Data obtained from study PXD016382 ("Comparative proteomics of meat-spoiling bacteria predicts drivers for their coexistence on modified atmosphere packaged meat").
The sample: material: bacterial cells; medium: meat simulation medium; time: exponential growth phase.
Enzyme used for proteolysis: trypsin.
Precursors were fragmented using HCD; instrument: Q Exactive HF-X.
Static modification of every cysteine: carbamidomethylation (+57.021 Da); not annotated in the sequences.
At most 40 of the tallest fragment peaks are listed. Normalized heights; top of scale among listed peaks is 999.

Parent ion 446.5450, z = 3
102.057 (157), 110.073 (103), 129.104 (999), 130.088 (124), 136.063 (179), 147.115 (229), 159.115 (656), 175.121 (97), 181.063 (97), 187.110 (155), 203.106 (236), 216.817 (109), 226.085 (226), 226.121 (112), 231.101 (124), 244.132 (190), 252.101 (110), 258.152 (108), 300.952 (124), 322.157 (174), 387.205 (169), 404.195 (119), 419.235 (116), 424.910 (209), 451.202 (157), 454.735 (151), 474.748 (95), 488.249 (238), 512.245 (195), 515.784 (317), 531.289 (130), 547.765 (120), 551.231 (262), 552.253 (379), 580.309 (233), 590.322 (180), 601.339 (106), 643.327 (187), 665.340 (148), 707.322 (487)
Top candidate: ENADDKITEM[Oxidation]R (prob. 99%)
Mods: oxidation on M10
Chemical formula: C52H88N16O23S
Precursor error: +15.1 ppm
Share of listed intensity explained: 28%
Bond coverage: 8 of 10
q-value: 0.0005
Protein match: Serine--tRNA ligase (serS, A0AAW8RA39)
Residues: 67-77
Protein's organism: Carnobacterium divergens
Measured neutral mass: 1336.613 Da
Stretches of unproven order: E1-N2, D5-K6
Interpreted peaks:
  552.253 y4+
  488.249 y4-CH4SO+
  226.085 b2-H2O+
  512.245 y8++
  322.157 y2+
  387.205 y3-CH4SO+
  451.202 y3+
  102.057 a1+
  454.735 y7++
  665.340 y5+
  547.765 y9++
  601.339 y5-CH4SO+
  175.121 y1+